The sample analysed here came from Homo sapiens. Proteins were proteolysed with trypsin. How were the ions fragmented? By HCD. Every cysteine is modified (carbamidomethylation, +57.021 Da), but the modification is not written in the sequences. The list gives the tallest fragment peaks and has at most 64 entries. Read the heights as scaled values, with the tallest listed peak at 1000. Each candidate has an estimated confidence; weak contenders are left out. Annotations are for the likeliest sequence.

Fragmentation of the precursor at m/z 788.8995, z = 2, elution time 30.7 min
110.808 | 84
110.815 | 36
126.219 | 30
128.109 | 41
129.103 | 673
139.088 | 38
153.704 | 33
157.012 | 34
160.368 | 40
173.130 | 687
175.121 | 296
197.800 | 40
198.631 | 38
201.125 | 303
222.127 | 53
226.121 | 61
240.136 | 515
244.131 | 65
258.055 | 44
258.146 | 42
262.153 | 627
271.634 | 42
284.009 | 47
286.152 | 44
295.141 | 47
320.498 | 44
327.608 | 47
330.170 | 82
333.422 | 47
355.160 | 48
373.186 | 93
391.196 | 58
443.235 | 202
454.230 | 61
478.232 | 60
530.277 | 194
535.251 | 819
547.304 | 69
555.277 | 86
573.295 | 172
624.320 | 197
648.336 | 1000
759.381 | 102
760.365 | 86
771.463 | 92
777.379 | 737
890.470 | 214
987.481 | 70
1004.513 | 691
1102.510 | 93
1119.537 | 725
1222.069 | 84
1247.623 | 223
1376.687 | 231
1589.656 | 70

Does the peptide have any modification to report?
No, there is none to report.

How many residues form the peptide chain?
It has 14 residues.

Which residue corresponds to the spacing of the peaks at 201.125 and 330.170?
Gap of 129.045 observed, consistent with residue mass 129.043 for glutamate (E).

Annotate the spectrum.
175.121 -> y1 +R, 262.153 -> y2 +S, 391.196 -> y3 +E, 478.232 -> y4 +S, 535.251 -> y5 +G, 648.336 -> y6 +L, 777.379 -> y7 +E, 890.470 -> y8 +L, 1004.513 -> y9 +N, 1119.537 -> y10 +D, 1247.623 -> y11 +K, 624.320 -> y11^2+, 1376.687 -> y12 +E, 201.125 -> b2 +SL, 330.170 -> b3 +E, 573.295 -> b5 +KD, 373.186 -> y3-H2O, 987.481 -> y9-NH3, 1102.510 -> y10-NH3, 555.277 -> b5-H2O, 173.130 -> a2, 240.136 -> internal EK-H2O, 244.131 -> internal KD, 258.146 -> internal EK

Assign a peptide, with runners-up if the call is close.
SLEKDNLELGSESR (confidence 99%)

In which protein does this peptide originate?
GON-4-like protein (GON4L, Q3T8J9), residues 955 to 968.